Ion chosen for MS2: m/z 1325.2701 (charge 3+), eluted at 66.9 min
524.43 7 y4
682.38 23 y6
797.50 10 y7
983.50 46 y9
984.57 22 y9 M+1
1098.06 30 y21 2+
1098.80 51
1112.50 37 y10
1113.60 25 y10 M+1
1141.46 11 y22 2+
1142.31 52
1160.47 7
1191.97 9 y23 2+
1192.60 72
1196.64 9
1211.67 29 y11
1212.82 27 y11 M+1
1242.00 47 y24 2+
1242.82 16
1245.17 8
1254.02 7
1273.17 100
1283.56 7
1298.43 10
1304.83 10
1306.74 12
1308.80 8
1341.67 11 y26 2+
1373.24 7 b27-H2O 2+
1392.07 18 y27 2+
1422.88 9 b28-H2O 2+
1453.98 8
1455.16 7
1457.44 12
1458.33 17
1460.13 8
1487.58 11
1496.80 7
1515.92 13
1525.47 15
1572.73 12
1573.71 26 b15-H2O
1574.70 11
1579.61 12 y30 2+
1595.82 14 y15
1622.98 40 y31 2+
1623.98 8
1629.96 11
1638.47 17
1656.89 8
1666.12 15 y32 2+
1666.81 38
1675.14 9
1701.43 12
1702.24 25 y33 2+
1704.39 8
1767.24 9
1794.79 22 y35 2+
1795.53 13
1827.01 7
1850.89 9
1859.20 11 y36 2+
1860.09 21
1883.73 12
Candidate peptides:
#1 QQEGEASSQDMTAQ[Deamidated]VTSPSGKTEAAEIVEGEDSAYSVR	65%
#2 QQEGEASSQ[Deamidated]DMTAQVTSPSGKTEAAEIVEGEDSAYSVR	10%

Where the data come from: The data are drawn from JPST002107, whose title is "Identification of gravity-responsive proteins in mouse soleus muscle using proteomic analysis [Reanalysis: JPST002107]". The sample comes from Mus musculus. Protease: trypsin. Measured on LTQ Orbitrap Elite (CID). Fragment masses are of low resolution, good to about 0.5 m/z.